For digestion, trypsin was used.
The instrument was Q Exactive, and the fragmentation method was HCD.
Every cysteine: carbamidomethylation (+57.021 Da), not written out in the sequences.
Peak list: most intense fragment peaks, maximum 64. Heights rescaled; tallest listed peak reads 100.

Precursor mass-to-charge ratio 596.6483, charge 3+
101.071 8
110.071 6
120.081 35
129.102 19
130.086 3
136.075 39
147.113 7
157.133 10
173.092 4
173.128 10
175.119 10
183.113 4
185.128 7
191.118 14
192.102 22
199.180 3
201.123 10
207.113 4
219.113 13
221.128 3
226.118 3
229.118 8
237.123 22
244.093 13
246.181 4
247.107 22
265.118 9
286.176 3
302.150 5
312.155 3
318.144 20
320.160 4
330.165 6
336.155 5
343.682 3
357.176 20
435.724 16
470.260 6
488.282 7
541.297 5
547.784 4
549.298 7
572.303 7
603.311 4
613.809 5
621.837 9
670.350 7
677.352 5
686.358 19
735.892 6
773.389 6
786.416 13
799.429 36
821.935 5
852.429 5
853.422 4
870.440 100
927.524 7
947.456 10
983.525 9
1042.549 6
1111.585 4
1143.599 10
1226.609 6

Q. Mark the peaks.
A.
y8+: 870.44
Imm-Y: 136.08
b2-H2O+: 247.11
a2+: 237.12
internal LN[Deamidated]Q: 357.18
b3-H2O+: 318.14
y6+: 686.36
y8++: 435.72
internal N[Deamidated]Q: 244.09
internal SI-CO: 173.13
internal AI-CO: 157.13
y1+: 175.12
internal SI: 201.12
b2+: 265.12
y9+: 983.53
internal LN[Deamidated]: 229.12
Imm-Q: 101.07
y12++: 670.35
internal AI: 185.13
y5+: 549.30
y7+: 773.39
y11+: 1226.61
internal ILN[Deamidated]Q: 470.26
Imm-H: 110.07
b6+: 677.35
y11++: 613.81
y8-H2O+: 852.43
b3+: 336.16
internal TA: 173.09
y8-NH3+: 853.42
y10+: 1111.59
y10-NH3++: 547.78
internal SI-H2O: 183.11
y6++: 343.68
internal TAI: 286.18

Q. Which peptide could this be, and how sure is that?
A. YTAILN[Deamidated]QIPSHSSSIR, 0.98